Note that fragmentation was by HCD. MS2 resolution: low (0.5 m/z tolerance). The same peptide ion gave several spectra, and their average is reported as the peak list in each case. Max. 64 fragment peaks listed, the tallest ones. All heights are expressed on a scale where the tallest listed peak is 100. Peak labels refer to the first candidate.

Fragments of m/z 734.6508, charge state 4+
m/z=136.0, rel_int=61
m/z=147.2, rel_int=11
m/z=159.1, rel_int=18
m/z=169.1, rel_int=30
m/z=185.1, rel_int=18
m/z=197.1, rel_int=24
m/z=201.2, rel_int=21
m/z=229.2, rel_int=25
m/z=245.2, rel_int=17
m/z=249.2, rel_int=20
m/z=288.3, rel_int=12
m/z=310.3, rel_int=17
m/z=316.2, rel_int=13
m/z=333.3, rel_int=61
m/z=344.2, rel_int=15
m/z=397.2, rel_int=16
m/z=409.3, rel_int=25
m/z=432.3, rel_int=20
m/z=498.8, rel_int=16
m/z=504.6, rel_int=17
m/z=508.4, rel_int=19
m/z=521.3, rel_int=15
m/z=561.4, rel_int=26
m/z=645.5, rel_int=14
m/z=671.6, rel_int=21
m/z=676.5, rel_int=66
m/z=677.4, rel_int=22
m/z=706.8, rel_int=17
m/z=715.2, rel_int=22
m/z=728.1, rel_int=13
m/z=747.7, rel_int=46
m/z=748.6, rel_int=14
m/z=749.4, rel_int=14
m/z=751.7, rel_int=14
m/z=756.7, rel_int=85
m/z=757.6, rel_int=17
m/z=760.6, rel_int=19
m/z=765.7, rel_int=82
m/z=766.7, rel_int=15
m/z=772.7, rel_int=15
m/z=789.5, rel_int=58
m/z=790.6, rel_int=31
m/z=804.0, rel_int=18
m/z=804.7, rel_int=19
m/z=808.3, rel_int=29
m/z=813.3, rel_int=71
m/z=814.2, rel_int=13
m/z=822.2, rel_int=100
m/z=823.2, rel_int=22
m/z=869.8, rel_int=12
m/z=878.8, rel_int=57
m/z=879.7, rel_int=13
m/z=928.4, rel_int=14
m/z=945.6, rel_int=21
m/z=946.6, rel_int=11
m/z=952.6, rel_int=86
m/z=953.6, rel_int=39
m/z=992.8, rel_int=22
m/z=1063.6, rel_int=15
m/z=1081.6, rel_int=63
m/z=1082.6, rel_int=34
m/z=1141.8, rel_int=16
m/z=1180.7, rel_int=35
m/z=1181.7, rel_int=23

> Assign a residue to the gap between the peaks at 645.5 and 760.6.
They sit 115.1 apart, and that matches aspartate (D) (residue mass 115.0).

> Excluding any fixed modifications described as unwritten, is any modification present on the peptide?
None to report.

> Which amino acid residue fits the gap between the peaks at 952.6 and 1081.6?
Here the gap is 129.0, a match for glutamate (E) with its residue mass of 129.0.

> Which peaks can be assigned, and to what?
147.2 [y1], 333.3 [y2], 432.3 [y3], 561.4 [y4], 676.5 [y5], 789.5 [y6], 952.6 [y7], 1081.6 [y8], 1180.7 [y9], 197.1 [b2], 508.4 [b5], 645.5 [b6], 760.6 [b7], 945.6 [b9], 1141.8 [b11], 671.6 [b13^2], 715.2 [b14^2], 765.7 [b15^2], 822.2 [b16^2], 878.8 [b17^2], 928.4 [b18^2], 992.8 [b19^2], 316.2 [y2-NH3], 1063.6 [y8-H2O], 756.7 [b15-H2O^2], 813.3 [b16-H2O^2], 869.8 [b17-H2O^2], 169.1 [a2], 409.3 [b4 or b8^2], 136.0 [immonium Y], 159.1 [immonium W], 677.4 [y5+i], 790.6 [y6+i], 946.6 [b9+i], 953.6 [y7+i], 1082.6 [y8+i], 1181.7 [y9+i]

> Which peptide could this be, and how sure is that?
VPVLVHDGKPVAESTIIVEYIDEVWK, probability 0.99

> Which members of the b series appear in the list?
b2, b5, b6, b7, b9, b11, b13, b14, b15, b16, b17, b18 and b19.

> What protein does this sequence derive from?
Glutathione transferase GST 23 (Q9FQA3), residues 55 to 80.

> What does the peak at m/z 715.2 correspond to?
For m/z 715.2, the assignment is b14^2: the first 14 residues (VPVLVHDGKPVAES), charge 2+.